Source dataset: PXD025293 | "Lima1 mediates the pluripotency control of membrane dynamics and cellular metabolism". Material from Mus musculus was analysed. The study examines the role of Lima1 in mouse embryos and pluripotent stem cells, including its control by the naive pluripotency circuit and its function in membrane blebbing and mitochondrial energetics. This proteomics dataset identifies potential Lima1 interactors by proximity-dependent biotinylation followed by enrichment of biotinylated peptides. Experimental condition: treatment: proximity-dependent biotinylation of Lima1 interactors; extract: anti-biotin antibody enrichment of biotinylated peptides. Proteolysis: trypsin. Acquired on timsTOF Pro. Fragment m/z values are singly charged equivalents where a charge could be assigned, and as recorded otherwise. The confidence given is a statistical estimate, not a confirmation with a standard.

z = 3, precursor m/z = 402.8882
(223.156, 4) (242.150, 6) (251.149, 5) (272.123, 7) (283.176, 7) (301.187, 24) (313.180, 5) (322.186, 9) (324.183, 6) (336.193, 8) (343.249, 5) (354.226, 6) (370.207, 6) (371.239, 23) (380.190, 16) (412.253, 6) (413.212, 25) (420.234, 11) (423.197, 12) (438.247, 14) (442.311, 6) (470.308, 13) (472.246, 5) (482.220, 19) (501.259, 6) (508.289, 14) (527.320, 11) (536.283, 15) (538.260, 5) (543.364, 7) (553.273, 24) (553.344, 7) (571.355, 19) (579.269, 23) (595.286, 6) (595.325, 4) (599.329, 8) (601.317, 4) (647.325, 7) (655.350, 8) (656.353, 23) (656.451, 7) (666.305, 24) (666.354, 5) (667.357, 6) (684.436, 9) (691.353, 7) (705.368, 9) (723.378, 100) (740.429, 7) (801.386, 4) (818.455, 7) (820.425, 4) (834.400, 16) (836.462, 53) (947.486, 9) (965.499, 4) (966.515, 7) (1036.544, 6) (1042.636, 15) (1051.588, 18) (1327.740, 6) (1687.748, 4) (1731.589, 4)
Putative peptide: VAAELGLDHPGK
Chance of being right: 99%
Other candidates: none found
Mods: none; Theoretical neutral mass: 1205.6404 Da; Error: +1.9 ppm; Bonds covered: 8 of 11; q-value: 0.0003; Species: Mus musculus; Order not fixed by the main ion series: V1-A2, P10-K12
Peak assignments:
(223.156, 4)[unassigned] (242.150, 6)[b3] (251.149, 5)[unassigned] (272.123, 7)[AAE internal] (283.176, 7)[y3-H2O] (301.187, 24)[y3] (313.180, 5)[unassigned] (322.186, 9)[unassigned] (324.183, 6)[unassigned] (336.193, 8)[unassigned] (343.249, 5)[unassigned] (354.226, 6)[unassigned] (370.207, 6)[unassigned] (371.239, 23)[unassigned] (380.190, 16)[unassigned] (412.253, 6)[unassigned] (413.212, 25)[unassigned] (420.234, 11)[y4-H2O] (423.197, 12)[GLDH internal] (438.247, 14)[y4] (442.311, 6)[unassigned] (470.308, 13)[unassigned] (472.246, 5)[unassigned] (482.220, 19)[unassigned] (501.259, 6)[unassigned] (508.289, 14)[unassigned] (527.320, 11)[unassigned] (536.283, 15)[unassigned] (538.260, 5)[unassigned] (543.364, 7)[unassigned] (553.273, 24)[y5] (553.344, 7)[unassigned] (571.355, 19)[unassigned] (579.269, 23)[unassigned] (595.286, 6)[unassigned] (595.325, 4)[unassigned] (599.329, 8)[unassigned] (601.317, 4)[unassigned] (647.325, 7)[unassigned] (655.350, 8)[unassigned] (656.353, 23)[unassigned] (656.451, 7)[unassigned] (666.305, 24)[unassigned] (666.354, 5)[y6] (667.357, 6)[unassigned] (684.436, 9)[unassigned] (691.353, 7)[unassigned] (705.368, 9)[y7-H2O] (723.378, 100)[y7] (740.429, 7)[unassigned] (801.386, 4)[unassigned] (818.455, 7)[y8-H2O] (820.425, 4)[unassigned] (834.400, 16)[unassigned] (836.462, 53)[y8] (947.486, 9)[y9-H2O] (965.499, 4)[y9] (966.515, 7)[unassigned] (1036.544, 6)[y10] (1042.636, 15)[unassigned] (1051.588, 18)[unassigned] (1327.740, 6)[unassigned] (1687.748, 4)[unassigned] (1731.589, 4)[unassigned]